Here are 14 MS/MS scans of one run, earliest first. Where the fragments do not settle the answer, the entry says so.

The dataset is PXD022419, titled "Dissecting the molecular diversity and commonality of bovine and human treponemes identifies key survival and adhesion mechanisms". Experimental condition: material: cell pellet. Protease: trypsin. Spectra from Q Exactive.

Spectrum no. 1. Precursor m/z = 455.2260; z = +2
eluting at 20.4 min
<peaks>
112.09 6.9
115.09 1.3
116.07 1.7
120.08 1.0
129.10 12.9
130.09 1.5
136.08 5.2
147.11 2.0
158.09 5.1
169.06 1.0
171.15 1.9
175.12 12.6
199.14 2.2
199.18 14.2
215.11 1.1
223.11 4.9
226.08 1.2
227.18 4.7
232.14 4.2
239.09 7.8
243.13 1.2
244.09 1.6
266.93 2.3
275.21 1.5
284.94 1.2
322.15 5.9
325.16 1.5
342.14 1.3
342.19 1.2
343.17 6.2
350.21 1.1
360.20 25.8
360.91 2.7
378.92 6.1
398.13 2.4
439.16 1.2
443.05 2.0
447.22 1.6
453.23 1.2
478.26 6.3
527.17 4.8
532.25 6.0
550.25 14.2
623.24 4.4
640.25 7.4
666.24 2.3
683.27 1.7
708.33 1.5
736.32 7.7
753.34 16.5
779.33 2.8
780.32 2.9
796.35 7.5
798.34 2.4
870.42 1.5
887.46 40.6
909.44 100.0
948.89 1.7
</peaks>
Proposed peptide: ILEGDQGR plus a sodium ion in place of a proton (+21.982 Da), site not determined
Reliability: strong, 90%
Peak labels:
175.12,y1+
232.14,y2+
360.20,y3+
532.25,y5+
683.27,y6+
342.14,y6++
796.35,y7+
227.18,b2+
550.25,b5+
158.09,y1-NH3+
215.11,y2-NH3+
342.19,y3-H2O+
343.17,y3-NH3+
666.24,y6-NH3+
779.33,y7-NH3+
199.18,a2+
350.21,a3+
909.44,prec+
112.09,R-NH3 immonium

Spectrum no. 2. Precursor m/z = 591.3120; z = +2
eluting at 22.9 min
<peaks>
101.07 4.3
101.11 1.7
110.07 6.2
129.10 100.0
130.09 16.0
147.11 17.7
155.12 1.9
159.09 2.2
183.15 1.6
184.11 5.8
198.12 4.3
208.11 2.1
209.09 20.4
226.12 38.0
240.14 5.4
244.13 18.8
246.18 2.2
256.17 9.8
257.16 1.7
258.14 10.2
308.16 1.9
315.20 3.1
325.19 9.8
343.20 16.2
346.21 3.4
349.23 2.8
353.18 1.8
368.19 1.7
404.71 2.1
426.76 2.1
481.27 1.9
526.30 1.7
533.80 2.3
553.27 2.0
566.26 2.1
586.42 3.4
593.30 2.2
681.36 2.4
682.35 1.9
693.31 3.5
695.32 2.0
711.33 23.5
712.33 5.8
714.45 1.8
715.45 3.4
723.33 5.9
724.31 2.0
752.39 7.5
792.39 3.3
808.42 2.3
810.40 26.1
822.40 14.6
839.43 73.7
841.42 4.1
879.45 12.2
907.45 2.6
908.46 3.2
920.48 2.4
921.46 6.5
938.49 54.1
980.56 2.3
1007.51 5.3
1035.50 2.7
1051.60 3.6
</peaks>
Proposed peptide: DKVSAAEIAQK + a sodium ion in place of a proton (+21.982 Da) (site open)
Reliability: strong, 90%
Peak labels:
147.11,y1+
346.21,y3+
681.36,y6+
752.39,y7+
839.43,y8+
938.49,y9+
533.80,y10++
244.13,b2+
343.20,b3+
723.33,b7+
907.45,b9+
1035.50,b10+
129.10,y1-H2O+
130.09,y1-NH3+
257.16,y2-H2O+
258.14,y2-NH3+
368.19,y7-NH3++
822.40,y8-NH3+
920.48,y9-H2O+
921.46,y9-NH3+
226.12,b2-H2O+
325.19,b3-H2O+
315.20,a3+
1007.51,a10+
101.07,Q immonium
101.11,K immonium

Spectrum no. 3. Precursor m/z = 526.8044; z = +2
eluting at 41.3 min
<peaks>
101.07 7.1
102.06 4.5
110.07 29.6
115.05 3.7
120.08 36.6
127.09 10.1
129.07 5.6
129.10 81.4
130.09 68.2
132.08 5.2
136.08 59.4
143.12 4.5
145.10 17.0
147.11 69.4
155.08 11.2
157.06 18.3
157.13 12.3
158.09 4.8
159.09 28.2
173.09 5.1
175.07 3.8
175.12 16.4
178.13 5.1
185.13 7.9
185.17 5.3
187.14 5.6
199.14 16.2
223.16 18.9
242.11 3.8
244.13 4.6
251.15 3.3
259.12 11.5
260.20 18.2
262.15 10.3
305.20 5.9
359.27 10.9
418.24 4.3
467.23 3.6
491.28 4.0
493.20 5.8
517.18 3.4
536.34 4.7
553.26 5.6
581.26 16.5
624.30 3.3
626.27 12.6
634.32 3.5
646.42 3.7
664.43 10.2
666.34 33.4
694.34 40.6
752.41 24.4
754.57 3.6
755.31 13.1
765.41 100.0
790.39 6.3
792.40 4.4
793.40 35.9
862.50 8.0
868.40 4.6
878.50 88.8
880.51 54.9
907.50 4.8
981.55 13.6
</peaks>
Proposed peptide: ATSEGIIVIK + a sodium ion in place of a proton (+21.982 Da) (site open)
Reliability: strong, 90%
Peak labels:
147.11,y1+
260.20,y2+
359.27,y3+
880.51,y8+
981.55,y9+
491.28,y9++
173.09,b2+
581.26,b6+
694.34,b7+
793.40,b8+
129.10,y1-H2O+
130.09,y1-NH3+
862.50,y8-H2O+
155.08,b2-H2O+
242.11,b3-H2O+
145.10,a2+
553.26,a6+
666.34,a7+
765.41,a8+

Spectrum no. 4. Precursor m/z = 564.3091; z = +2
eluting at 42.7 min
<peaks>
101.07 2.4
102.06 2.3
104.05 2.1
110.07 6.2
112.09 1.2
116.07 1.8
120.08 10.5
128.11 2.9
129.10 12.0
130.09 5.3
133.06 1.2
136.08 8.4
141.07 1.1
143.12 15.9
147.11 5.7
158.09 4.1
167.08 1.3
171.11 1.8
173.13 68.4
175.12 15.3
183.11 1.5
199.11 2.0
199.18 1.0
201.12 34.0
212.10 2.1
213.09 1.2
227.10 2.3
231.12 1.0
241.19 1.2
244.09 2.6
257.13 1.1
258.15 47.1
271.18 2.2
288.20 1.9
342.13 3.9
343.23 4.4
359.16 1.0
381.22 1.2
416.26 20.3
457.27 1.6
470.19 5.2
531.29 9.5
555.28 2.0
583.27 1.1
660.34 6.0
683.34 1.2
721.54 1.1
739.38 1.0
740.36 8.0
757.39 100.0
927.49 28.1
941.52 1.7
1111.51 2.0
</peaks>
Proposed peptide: SIGIPEDQLR
Reliability: very strong, 99%
Cleavage: one end was not made by the enzyme
Peak labels:
175.12,y1+
288.20,y2+
416.26,y3+
531.29,y4+
660.34,y5+
757.39,y6+
927.49,y8+
201.12,b2+
258.15,b3+
158.09,y1-NH3+
271.18,y2-NH3+
739.38,y6-H2O+
740.36,y6-NH3+
183.11,b2-H2O+
173.13,a2+
143.12,int IG-CO
171.11,int IG
199.11,int PE-CO
227.10,int PE
244.09,int DQ
342.13,int PED
470.19,int PEDQ
583.27,int PEDQL
101.07,Q immonium
102.06,E immonium
112.09,R-NH3 immonium

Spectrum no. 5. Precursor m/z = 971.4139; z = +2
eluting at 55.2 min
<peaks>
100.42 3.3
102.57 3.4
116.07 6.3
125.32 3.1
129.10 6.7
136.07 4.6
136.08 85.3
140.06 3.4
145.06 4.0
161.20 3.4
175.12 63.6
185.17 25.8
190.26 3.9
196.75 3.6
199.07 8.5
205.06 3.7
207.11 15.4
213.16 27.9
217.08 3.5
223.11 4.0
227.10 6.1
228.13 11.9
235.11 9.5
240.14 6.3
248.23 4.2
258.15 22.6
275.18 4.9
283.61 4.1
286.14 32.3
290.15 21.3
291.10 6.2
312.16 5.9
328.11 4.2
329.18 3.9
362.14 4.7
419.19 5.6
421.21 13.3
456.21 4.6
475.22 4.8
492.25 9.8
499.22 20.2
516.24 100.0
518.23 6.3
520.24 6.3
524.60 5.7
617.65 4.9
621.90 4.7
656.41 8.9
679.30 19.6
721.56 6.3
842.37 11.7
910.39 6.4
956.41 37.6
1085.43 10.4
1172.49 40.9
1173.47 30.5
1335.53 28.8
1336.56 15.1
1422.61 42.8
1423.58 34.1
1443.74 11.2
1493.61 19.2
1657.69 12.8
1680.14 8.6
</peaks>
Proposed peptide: N(+0.98)GIYASYSENYYPEDR
Reliability: strong, 90%
Peak labels:
175.12,y1+
290.15,y2+
419.19,y3+
516.24,y4+
679.30,y5+
842.37,y6+
956.41,y7+
1172.49,y9+
1335.53,y10+
1422.61,y11+
1493.61,y12+
286.14,b3+
520.24,b5+
499.22,y4-NH3+
145.06,a2+
258.15,a3+
492.25,a5+
199.07,int SE-H2O
207.11,int YA-CO
217.08,int SE
227.10,int PE
235.11,int YA
136.08,Y immonium

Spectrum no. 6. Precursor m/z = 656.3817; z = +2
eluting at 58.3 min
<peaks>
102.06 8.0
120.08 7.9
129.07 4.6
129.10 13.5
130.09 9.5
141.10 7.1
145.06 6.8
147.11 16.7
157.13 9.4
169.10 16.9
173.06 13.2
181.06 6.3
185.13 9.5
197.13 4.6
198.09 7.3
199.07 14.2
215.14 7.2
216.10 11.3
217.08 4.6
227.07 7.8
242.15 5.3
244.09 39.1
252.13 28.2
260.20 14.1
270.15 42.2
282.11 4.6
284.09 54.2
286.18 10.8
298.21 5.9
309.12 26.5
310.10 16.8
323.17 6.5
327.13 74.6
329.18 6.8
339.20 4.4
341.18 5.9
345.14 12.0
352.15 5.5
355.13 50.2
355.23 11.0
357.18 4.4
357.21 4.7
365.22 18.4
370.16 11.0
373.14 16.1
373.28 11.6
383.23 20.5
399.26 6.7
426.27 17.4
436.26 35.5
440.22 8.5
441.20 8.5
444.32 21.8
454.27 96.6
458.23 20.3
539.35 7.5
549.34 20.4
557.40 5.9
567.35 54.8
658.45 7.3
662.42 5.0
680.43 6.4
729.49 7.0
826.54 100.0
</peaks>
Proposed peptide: EN(+0.98)GAIPATIAIIK
Reliability: strong, 90%
Peak labels:
147.11,y1+
260.20,y2+
373.28,y3+
444.32,y4+
557.40,y5+
658.45,y6+
729.49,y7+
826.54,y8+
373.14,b4+
129.10,y1-H2O+
130.09,y1-NH3+
227.07,b2-H2O+
284.09,b3-H2O+
355.13,b4-H2O+
102.06,a1+
217.08,a2+
345.14,a4+
242.15,int GAI
244.09,int N(+0.98)GA
252.13,int PAT-H2O
270.15,int PAT
286.18,int ATI
298.21,int IAI
339.20,int GAIP
357.18,int N(+0.98)GAI
357.21,int ATIA
383.23,int IPAT
399.26,int TIAI
454.27,int PATIA
567.35,int PATIAI

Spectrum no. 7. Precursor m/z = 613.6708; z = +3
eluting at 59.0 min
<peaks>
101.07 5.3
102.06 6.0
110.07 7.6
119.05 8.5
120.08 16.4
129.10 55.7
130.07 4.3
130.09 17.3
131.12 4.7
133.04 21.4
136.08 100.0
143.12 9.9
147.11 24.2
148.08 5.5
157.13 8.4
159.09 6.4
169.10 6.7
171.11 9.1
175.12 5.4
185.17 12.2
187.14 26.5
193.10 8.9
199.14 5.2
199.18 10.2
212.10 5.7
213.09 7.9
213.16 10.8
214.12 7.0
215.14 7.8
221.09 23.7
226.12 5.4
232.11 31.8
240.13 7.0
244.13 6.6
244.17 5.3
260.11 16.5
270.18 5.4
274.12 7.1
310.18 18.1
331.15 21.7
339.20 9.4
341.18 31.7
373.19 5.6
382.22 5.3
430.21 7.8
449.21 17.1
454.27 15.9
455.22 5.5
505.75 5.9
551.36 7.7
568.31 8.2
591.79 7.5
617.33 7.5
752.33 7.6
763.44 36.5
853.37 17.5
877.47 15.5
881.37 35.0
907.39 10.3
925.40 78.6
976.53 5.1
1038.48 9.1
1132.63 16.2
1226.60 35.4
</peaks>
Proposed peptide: YGLC(+57.02)VLGVVNPDKIYK via the M+1 peak
Reliability: very strong, 99%
Peak labels:
147.11,y1+
310.18,y2+
551.36,y4+
763.44,y6+
382.22,y6++
877.47,y7+
976.53,y8+
1132.63,y10+
221.09,b2+
129.10,y1-H2O+
130.09,y1-NH3+
193.10,a2+
270.18,int VLG
331.15,int GLC(+57.02)
341.18,int PDK
430.21,int GLC(+57.02)V
454.27,int PDKI
617.33,int PDKIY
133.04,C(cam) immonium
136.08,Y immonium

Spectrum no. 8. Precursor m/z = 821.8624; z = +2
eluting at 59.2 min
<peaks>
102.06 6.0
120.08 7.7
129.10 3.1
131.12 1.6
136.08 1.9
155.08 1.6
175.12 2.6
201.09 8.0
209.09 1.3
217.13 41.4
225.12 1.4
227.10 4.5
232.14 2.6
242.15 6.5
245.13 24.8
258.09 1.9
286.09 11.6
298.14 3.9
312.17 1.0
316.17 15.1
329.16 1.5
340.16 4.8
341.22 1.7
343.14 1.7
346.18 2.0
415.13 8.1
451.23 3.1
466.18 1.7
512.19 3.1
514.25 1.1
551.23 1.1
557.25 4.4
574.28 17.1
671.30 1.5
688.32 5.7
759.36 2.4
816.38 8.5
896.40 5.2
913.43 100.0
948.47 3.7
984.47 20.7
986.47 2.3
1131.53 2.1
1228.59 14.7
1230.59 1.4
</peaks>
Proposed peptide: C(+39.99)AAEPFAPGANPMNGR
Reliability: moderate, 70%
Runners-up: other [very weak, 30%]
Peak labels:
175.12,y1+
232.14,y2+
346.18,y3+
574.28,y5+
688.32,y6+
759.36,y7+
816.38,y8+
913.43,y9+
984.47,y10+
1131.53,y11+
1228.59,y12+
286.09,b3+
415.13,b4+
512.19,b5+
329.16,y3-NH3+
557.25,y5-NH3+
671.30,y6-NH3+
896.40,y9-NH3+
258.09,a3+
155.08,int PG
201.09,int AE
209.09,int EP-H2O
217.13,int PF-CO
227.10,int EP
245.13,int PF
298.14,int AEP
316.17,int PFA
340.16,int PGAN
343.14,int NPM
102.06,E immonium
120.08,F immonium

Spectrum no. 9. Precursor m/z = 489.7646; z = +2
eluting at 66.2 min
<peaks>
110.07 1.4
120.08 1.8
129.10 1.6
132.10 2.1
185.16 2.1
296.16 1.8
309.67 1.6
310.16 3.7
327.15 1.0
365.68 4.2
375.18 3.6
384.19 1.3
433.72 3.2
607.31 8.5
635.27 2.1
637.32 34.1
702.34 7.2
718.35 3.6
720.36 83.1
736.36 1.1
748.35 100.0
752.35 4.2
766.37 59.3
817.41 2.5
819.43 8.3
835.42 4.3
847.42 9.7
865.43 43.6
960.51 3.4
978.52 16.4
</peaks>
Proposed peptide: IVSLAPEVL plus a calcium ion in place of two protons (+37.947 Da), site not determined
Reliability: moderate, 80%
Runners-up: other [very weak, 20%]
Peak labels:
132.10,y1+
766.37,y7+
865.43,y8+
748.35,b7+
847.42,b8+
185.16,a2+
720.36,a7+
819.43,a8+
978.52,prec+

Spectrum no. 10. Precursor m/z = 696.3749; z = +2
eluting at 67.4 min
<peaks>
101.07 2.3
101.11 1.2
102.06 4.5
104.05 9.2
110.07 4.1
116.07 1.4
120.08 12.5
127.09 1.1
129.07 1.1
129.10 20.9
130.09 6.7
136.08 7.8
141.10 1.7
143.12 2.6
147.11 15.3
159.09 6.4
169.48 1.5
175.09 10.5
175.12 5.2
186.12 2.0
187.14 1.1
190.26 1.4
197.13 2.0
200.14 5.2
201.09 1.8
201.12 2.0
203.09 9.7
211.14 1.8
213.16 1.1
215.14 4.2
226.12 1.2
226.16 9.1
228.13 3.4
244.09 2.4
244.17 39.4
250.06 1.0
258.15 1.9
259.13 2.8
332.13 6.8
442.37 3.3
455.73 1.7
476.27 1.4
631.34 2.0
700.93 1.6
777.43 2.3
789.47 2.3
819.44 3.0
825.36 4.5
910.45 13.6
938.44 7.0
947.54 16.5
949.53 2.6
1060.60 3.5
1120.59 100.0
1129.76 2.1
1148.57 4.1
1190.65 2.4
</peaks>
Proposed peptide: no confident match

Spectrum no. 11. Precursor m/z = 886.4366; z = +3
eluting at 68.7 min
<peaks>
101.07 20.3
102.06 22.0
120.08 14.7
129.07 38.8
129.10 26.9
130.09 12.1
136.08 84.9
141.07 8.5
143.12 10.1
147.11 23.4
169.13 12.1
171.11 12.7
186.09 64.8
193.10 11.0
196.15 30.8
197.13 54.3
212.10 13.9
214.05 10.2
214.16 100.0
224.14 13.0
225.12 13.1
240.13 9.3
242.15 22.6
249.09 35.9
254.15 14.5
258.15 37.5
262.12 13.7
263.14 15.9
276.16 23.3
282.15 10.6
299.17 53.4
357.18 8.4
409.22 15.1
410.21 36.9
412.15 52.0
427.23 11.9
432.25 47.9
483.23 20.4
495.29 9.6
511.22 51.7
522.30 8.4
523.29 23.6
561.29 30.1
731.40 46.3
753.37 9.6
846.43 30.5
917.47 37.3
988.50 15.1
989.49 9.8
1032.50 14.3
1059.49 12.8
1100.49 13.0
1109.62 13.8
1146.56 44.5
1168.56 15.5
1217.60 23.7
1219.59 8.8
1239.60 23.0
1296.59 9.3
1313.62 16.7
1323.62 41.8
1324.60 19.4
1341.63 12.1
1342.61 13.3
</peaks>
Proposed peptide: QIGQILTSEGYEVAGTAADGLEGVEK + a sodium ion in place of a proton (+21.982 Da) (site open)
Reliability: strong, 90%
Peak labels:
147.11,y1+
276.16,y2+
432.25,y4+
561.29,y5+
731.40,y7+
846.43,y8+
917.47,y9+
988.50,y10+
1146.56,y12+
1217.60,y13+
1059.49,y21++
242.15,b2+
299.17,b3+
427.23,b4+
1341.63,b12+
129.10,y1-H2O+
130.09,y1-NH3+
258.15,y2-H2O+
224.14,b2-H2O+
225.12,b2-NH3+
282.15,b3-NH3+
409.22,b4-H2O+
410.21,b4-NH3+
522.30,b5-H2O+
523.29,b5-NH3+
1323.62,b12-H2O+
1324.60,b12-NH3+
101.07,a1+
214.16,a2+
129.07,int AG
143.12,int IG-CO
171.11,int IG
186.09,int GQ
357.18,int ADGL
102.06,E immonium
136.08,Y immonium

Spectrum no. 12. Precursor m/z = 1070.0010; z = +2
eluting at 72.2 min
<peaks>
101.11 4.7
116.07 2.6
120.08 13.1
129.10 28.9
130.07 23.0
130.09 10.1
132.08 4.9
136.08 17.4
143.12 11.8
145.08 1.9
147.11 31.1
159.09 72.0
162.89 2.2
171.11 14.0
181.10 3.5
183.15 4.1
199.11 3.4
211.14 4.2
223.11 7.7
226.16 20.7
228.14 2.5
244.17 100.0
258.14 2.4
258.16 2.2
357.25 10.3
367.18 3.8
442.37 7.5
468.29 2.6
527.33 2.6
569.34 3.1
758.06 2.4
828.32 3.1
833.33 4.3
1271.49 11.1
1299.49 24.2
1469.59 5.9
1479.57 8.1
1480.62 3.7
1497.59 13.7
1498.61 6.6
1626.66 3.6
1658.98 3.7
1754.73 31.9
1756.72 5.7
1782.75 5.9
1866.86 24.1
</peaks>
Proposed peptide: GLSYEQEC(+57.02)YFPTWVIPK with a sodium ion in place of a proton (+21.982 Da); the site is not settled
Reliability: weak, 40%
Runners-up: other [weak, 60%]
Peak labels:
147.11,y1+
244.17,y2+
357.25,y3+
171.11,b2+
258.14,b3+
1299.49,b10+
1497.59,b12+
1782.75,b14+
129.10,y1-H2O+
130.09,y1-NH3+
226.16,y2-H2O+
1479.57,b12-H2O+
143.12,a2+
181.10,int PT-H2O
183.15,int IP-CO
199.11,int PT
211.14,int IP
101.11,K immonium
120.08,F immonium
136.08,Y immonium
159.09,W immonium

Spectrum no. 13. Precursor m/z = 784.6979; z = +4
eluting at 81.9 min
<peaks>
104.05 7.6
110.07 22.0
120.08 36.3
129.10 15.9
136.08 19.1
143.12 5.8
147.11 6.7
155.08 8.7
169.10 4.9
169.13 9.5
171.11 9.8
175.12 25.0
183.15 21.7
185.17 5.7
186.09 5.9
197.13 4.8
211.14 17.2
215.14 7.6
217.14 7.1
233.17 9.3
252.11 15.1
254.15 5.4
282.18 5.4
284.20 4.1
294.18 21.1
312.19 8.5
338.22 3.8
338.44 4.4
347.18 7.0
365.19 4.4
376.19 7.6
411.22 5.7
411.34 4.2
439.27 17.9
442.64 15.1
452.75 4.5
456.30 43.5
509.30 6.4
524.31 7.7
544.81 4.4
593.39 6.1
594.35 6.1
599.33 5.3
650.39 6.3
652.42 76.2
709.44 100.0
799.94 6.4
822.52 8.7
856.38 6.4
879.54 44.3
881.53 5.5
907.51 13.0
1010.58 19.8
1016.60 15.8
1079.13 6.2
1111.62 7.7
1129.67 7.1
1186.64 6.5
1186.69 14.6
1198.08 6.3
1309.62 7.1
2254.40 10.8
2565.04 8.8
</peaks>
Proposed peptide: HNLKPLAEIIGIGQGGVDPLTMGLGPVPAIR via the M+2 peak
Reliability: very strong, 98%
Peak labels:
175.12,y1+
456.30,y4+
652.42,y6+
709.44,y7+
822.52,y8+
879.54,y9+
1010.58,y10+
1111.62,y11+
252.11,b2+
365.19,b3+
1016.60,b9+
1129.67,b10+
1186.69,b11+
650.39,b12++
799.94,b16++
439.27,y4-NH3+
347.18,b3-H2O+
143.12,int IG-CO
155.08,int GP
169.10,int PA
169.13,int PV-CO
171.11,int IG
183.15,int PL-CO
186.09,int GQ
197.13,int PV
211.14,int PL
215.14,int LT
254.15,int GPV
282.18,int PLA
284.20,int IIG
294.18,int PVP
312.19,int PLT
411.22,int PLAE
524.31,int PLAEI
104.05,M immonium
110.07,H immonium

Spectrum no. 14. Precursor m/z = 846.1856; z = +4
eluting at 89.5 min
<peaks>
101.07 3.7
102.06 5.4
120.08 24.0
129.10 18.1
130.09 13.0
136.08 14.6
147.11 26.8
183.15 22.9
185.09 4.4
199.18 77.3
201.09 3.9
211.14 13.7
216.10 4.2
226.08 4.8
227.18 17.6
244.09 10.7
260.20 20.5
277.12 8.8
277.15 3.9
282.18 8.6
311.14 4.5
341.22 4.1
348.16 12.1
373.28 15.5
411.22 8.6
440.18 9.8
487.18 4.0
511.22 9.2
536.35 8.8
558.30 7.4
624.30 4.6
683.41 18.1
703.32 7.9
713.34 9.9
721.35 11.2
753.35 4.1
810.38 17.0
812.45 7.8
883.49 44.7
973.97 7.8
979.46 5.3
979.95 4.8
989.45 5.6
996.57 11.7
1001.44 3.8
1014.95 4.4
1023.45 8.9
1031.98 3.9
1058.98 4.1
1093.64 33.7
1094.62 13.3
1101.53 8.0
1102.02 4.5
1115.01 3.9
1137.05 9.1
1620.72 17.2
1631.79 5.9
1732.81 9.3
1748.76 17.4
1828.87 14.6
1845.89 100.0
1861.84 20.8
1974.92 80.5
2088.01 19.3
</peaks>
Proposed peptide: IINENEIQLLGIENVDELNSPLAEFYILK + a calcium ion in place of two protons (+37.947 Da) (site open)
Reliability: strong, 90%
Peak labels:
147.11,y1+
260.20,y2+
373.28,y3+
536.35,y4+
683.41,y5+
812.45,y6+
883.49,y7+
996.57,y8+
1093.64,y9+
1101.53,y19++
227.18,b2+
341.22,b3+
713.34,b6+
1631.79,b14+
1845.89,b16+
1974.92,b17+
2088.01,b18+
129.10,y1-H2O+
130.09,y1-NH3+
1828.87,b16-NH3+
199.18,a2+
183.15,int PL-CO
185.09,int SP
201.09,int AE
211.14,int PL
216.10,int NE-CO
226.08,int NE-H2O
244.09,int NE
277.12,int EF
282.18,int PLA
311.14,int FY
348.16,int AEF
411.22,int PLAE
440.18,int EFY
487.18,int NENE
511.22,int AEFY
558.30,int PLAEF
721.35,int PLAEFY
101.07,Q immonium
102.06,E immonium
120.08,F immonium
136.08,Y immonium